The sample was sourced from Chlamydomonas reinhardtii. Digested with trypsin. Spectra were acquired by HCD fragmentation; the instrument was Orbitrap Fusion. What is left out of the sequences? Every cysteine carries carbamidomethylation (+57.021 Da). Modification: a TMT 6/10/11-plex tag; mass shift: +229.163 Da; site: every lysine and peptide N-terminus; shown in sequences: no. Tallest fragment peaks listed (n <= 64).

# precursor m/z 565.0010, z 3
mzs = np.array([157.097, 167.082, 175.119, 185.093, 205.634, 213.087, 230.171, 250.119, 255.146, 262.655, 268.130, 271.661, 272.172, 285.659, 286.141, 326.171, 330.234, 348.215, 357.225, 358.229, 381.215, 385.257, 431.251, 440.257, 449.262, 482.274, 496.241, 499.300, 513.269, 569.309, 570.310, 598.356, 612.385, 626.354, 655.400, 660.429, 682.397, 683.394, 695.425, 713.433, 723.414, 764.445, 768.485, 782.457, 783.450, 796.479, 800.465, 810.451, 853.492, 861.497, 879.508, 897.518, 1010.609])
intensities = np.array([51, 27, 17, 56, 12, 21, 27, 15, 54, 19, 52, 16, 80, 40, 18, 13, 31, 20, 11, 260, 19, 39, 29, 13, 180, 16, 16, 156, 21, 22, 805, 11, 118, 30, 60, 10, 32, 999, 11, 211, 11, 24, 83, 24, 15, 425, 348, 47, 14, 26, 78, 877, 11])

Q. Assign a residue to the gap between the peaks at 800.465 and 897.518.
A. The observed gap, 97.053, agrees with the residue mass of proline (P), 97.053.

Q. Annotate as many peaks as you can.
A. y1 175.119, y2 272.172, y3 385.257, y4 499.300, y5 612.385, y6 713.433, y7 800.465, y8 897.518, y8++ 449.262, y9 1010.609, b1 358.229, b3 570.310, b4 683.394, b5 796.479, y2-NH3 255.146, y4-NH3 482.274, y6-H2O 695.425, y6-H2O++ 348.215, y7-H2O 782.457, y8-H2O 879.508, y8-H2O++ 440.257, a1 330.234, a4 655.400, a5 768.485, internal-PS-CO 157.097, internal-PS-H2O 167.082, internal-PS 185.093, internal-PD 213.087, internal-PST-H2O 268.130, internal-PST 286.141, internal-PDL 326.171, internal-PSTLN 513.269, internal-PSTLNL 626.354, whole tag 230.171

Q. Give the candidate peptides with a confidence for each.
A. QPDLLPSTLNLPR
Chance of being right: 99%

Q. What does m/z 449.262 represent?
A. Ion: y8++. m/z: 449.262. Corresponds to the last 8 residues (PSTLNLPR), charge 2+.

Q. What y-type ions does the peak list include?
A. y1, y2, y3, y4, y5, y6, y7, y8 and y9.

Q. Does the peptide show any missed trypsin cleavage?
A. None.

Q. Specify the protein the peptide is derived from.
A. Uncharacterized protein (CHLRE_06g278212v5, A0A2K3DP61), residues 698 to 710.